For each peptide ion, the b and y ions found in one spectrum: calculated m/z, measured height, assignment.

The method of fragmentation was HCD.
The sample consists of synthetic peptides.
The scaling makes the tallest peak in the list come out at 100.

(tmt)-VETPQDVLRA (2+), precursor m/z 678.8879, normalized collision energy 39
productMz: 246.156; rel: 9; label: y2+
productMz: 329.239; rel: 41; label: b1+
productMz: 359.240; rel: 8; label: y3+
productMz: 458.309; rel: 100; label: y4+
productMz: 559.329; rel: 73; label: b3+
productMz: 573.336; rel: 5; label: y5+
productMz: 634.364; rel: 11; label: b9++
productMz: 656.382; rel: 1; label: b4+
productMz: 701.394; rel: 3; label: y6+
productMz: 784.440; rel: 11; label: b5+
productMz: 798.447; rel: 24; label: y7+
productMz: 899.467; rel: 75; label: b6+
productMz: 998.536; rel: 11; label: b7+
productMz: 1028.537; rel: 16; label: y9+
productMz: 1111.620; rel: 4; label: b8+

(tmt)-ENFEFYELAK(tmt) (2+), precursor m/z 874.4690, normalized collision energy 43
productMz: 359.213; rel: 90; label: b1+
productMz: 376.276; rel: 84; label: y1+
productMz: 447.313; rel: 57; label: y2+
productMz: 473.256; rel: 81; label: b2+
productMz: 560.397; rel: 40; label: y3+
productMz: 620.324; rel: 46; label: b3+
productMz: 689.440; rel: 18; label: y4+
productMz: 749.367; rel: 100; label: b4+
productMz: 852.503; rel: 15; label: y5+
productMz: 896.435; rel: 49; label: b5+
productMz: 999.571; rel: 11; label: y6+
productMz: 1059.499; rel: 22; label: b6+
productMz: 1128.614; rel: 5; label: y7+
productMz: 1188.541; rel: 28; label: b7+
productMz: 1275.682; rel: 2; label: y8+
productMz: 1301.625; rel: 7; label: b8+
productMz: 1372.662; rel: 3; label: b9+

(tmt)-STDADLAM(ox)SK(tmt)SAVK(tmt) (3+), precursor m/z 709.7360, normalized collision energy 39
productMz: 317.202; rel: 32; label: b1+
productMz: 376.276; rel: 68; label: y1+
productMz: 418.250; rel: 11; label: b2+
productMz: 475.344; rel: 21; label: y2+
productMz: 495.839; rel: 42; label: y5++
productMz: 533.277; rel: 84; label: b3+
productMz: 539.355; rel: 37; label: y6++
productMz: 546.381; rel: 26; label: y3+
productMz: 604.314; rel: 11; label: b4+
productMz: 633.413; rel: 42; label: y4+
productMz: 704.934; rel: 11; label: y9++
productMz: 719.341; rel: 100; label: b5+
productMz: 832.425; rel: 26; label: b6+
productMz: 876.466; rel: 5; label: b13++
productMz: 903.462; rel: 21; label: b7+

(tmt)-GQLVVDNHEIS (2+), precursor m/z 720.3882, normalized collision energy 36
productMz: 106.050; rel: 2; label: y1+
productMz: 110.071; rel: 100; label: immonium H
productMz: 287.192; rel: 4; label: b1+
productMz: 415.250; rel: 14; label: b2+
productMz: 485.235; rel: 5; label: y4+
productMz: 528.334; rel: 34; label: b3+
productMz: 546.804; rel: 65; label: b8++
productMz: 599.278; rel: 2; label: y5+
productMz: 611.325; rel: 75; label: b9++
productMz: 627.403; rel: 54; label: b4+
productMz: 667.867; rel: 5; label: b10++
productMz: 726.471; rel: 24; label: b5+
productMz: 841.498; rel: 54; label: b6+
productMz: 955.541; rel: 79; label: b7+

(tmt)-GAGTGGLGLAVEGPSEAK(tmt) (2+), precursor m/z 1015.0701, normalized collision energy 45
productMz: 287.192; rel: 72; label: b1+
productMz: 358.229; rel: 52; label: b2+
productMz: 376.276; rel: 56; label: y1+
productMz: 415.250; rel: 44; label: b3+
productMz: 447.313; rel: 46; label: y2+
productMz: 516.298; rel: 37; label: b4+
productMz: 573.319; rel: 43; label: b5+
productMz: 576.355; rel: 9; label: y3+
productMz: 630.341; rel: 91; label: b6+
productMz: 663.387; rel: 5; label: y4+
productMz: 743.425; rel: 46; label: b7+
productMz: 760.440; rel: 12; label: y5+
productMz: 800.446; rel: 100; label: b8+
productMz: 817.462; rel: 19; label: y6+
productMz: 913.530; rel: 42; label: b9+
productMz: 946.504; rel: 4; label: y7+
productMz: 984.568; rel: 26; label: b10+
productMz: 1083.636; rel: 3; label: b11+
productMz: 1212.679; rel: 2; label: b12+